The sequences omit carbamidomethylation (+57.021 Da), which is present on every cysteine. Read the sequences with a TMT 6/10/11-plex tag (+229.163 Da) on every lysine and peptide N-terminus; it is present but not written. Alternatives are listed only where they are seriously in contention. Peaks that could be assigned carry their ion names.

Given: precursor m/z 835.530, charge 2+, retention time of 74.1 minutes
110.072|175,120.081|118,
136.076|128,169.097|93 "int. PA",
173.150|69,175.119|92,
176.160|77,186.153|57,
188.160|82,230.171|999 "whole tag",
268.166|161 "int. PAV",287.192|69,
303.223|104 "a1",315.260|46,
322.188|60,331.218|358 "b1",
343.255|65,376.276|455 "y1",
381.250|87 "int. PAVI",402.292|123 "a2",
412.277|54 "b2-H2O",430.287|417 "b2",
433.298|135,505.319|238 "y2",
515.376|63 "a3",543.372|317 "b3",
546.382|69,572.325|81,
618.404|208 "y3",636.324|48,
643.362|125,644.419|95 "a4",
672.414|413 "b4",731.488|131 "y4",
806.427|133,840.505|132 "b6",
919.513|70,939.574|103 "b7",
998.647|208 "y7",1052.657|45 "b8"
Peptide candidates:
1) TVLEPAVIIEK	99%
Monoisotopic mass: 1669.0432 Da
Share of listed intensity explained: 74%
Backbone bonds with an ion: 9 of 10
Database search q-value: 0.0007
Source protein: Titin (Ttn, A2ASS6)
Position in protein: 6587-6597
Observed mass: 1669.045 Da

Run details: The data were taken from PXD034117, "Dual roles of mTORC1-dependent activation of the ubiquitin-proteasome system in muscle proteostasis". The material is from Mus musculus. Experimental condition: material: skeletal muscle. Peptides were produced with trypsin as the protease. What were the spectra measured on? Q Exactive HF.